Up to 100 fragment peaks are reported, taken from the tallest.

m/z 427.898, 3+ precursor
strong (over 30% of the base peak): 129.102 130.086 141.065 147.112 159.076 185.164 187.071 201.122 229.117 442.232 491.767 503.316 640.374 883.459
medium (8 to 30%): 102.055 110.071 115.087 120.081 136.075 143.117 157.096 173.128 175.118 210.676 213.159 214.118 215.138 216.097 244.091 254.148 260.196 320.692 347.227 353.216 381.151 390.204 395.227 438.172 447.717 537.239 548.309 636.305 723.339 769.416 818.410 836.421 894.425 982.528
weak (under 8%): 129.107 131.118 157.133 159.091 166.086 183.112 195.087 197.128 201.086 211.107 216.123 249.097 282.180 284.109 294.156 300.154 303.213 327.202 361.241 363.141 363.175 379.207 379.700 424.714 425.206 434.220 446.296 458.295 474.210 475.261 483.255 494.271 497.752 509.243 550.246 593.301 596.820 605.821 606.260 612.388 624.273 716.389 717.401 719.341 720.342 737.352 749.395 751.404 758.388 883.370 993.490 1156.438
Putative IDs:
- ADLVNEHGVSIK (0.99)
Formula: C55H92N16O19 | Theoretical neutral mass: 1280.6725 Da | Backbone bonds with an ion: 11 of 11 | Source protein: Hemicentin-1-like (LOC116296164, A0A6P8I5H0) | Location: 735-746 | Residues whose order the peaks leave open: none
Assignments: 102.055 = immonium E, 110.071 = immonium H, 129.102 = y1-H2O+, 130.086 = y1-NH3+, 147.112 = y1+, 157.096 = internal-GV, 159.076 = a2+, 173.128 = internal-SI-CO, 183.112 = internal-SI-H2O, 185.164 = internal-LV-CO, 187.071 = b2+, 195.087 = internal-HG, 201.122 = internal-SI, 213.159 = internal-LV, 214.118 = internal-VN, 215.138 = y4-NH3++, 216.097 = internal-NE-CO, 229.117 = internal-DL, 244.091 = internal-NE, 260.196 = y2+, 294.156 = internal-HGV, 300.154 = b3+, 320.692 = y6++, 327.202 = internal-LVN, 347.227 = y3+, 363.141 = internal-NEH-H2O, 381.151 = internal-NEH, 438.172 = internal-NEHG, 442.232 = y8++, 446.296 = y4+, 483.255 = y9-NH3++, 491.767 = y9++, 503.316 = y5+, 548.309 = y10++, 596.820 = y11-H2O++, 605.821 = y11++, 640.374 = y6+, 751.404 = y7-H2O+, 769.416 = y7+, 883.459 = y8+, 982.528 = y9+

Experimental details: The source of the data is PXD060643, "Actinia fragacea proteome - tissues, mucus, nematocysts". The sample originates from Actinia fragacea. Peptides were produced with trypsin as the protease. Acquired on Q Exactive HF.